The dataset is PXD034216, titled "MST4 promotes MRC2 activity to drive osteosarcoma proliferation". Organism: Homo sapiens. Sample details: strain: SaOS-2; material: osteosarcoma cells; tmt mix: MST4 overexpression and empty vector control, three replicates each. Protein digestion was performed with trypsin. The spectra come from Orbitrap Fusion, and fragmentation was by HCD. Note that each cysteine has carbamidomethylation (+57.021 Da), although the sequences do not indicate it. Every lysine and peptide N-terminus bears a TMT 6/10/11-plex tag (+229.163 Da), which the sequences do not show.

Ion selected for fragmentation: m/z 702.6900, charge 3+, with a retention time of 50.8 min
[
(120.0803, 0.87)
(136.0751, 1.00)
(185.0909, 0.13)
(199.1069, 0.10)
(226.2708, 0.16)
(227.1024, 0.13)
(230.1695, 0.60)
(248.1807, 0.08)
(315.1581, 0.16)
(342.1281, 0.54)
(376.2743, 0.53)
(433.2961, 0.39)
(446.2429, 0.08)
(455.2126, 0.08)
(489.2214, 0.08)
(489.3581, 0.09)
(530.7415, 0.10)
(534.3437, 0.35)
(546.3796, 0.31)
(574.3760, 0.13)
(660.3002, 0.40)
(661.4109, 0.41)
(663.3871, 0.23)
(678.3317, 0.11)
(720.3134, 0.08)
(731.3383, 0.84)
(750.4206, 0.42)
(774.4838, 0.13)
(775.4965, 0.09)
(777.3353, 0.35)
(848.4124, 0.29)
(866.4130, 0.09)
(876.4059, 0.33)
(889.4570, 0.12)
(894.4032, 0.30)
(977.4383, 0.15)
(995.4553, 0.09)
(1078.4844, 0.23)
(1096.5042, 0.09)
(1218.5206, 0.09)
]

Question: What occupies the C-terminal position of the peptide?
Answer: K (lysine).

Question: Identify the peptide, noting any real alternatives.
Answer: AEDDAYTTFISETGK
Match confidence: very strong
Close rivals: n/a

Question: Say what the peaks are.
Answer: 120.0803 immonium F; 136.0751 immonium Y; 230.1695 intact tag; 376.2743 y1; 433.2961 y2; 534.3437 y3; 660.3002 b4; 663.3871 y4; 731.3383 b5; 750.4206 y5; 866.4130 a6; 894.4032 b6; 977.4383 b7-H2O; 995.4553 b7; 1078.4844 b8-H2O; 1096.5042 b8